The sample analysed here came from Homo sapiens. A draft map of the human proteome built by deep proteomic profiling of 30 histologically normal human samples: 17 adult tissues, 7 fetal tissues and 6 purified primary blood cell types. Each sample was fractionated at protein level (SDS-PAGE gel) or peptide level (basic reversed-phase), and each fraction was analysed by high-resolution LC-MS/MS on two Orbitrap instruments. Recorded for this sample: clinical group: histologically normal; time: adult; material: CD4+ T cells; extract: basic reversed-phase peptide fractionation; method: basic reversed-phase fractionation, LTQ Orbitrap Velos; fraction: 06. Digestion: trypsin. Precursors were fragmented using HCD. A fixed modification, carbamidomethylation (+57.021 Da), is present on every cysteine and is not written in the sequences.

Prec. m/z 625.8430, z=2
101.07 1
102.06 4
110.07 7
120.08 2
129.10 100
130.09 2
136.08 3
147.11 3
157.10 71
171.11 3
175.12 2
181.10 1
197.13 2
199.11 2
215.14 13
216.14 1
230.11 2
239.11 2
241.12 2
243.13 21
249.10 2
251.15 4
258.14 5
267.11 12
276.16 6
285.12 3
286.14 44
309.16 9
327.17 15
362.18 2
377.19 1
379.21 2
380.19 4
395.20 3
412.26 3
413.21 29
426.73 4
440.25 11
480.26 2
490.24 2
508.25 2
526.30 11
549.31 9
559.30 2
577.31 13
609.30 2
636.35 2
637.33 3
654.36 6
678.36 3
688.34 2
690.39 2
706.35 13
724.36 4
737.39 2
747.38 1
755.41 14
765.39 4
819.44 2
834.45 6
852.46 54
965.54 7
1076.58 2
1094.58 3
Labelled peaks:
mz,ion
101.07,immonium Q
102.06,immonium E
110.07,immonium H
129.10,a_1
130.09,y_1-NH3
147.11,y_1
157.10,b_1
171.11,int. PT-CO
181.10,int. PT-H2O
199.11,int. PT
215.14,int. EL-CO
230.11,int. TQ
239.11,int. HE-CO
243.13,int. EL
249.10,int. HE-H2O
251.15,int. LH
258.14,a_2
267.11,int. HE
276.16,y_2
286.14,b_2
309.16,int. PTQ-H2O
327.17,int. PTQ
362.18,int. LHE-H2O
379.21,int. QLH
380.19,int. LHE
395.20,y_3-H2O
413.21,y_3
426.73,y_7++
440.25,int. LPTQ
480.26,int. TQLH
508.25,int. QLHE
526.30,y_4
577.31,int. PTQLH
636.35,y_5-H2O
637.33,y_5-NH3
654.36,y_5
706.35,int. PTQLHE
737.39,y_6-H2O
755.41,y_6
834.45,y_7-H2O
852.46,y_7
965.54,y_8
1076.58,y_9-H2O
1094.58,y_9
Top candidate: [Carbamyl]-IELPTQLHEK (confidence 0.99)
Modifications: carbamylation on the N-terminus | Formula: C55H91N15O18 | Calculated monoisotopic mass: 1249.6667 Da | Neutral mass: 1249.671 Da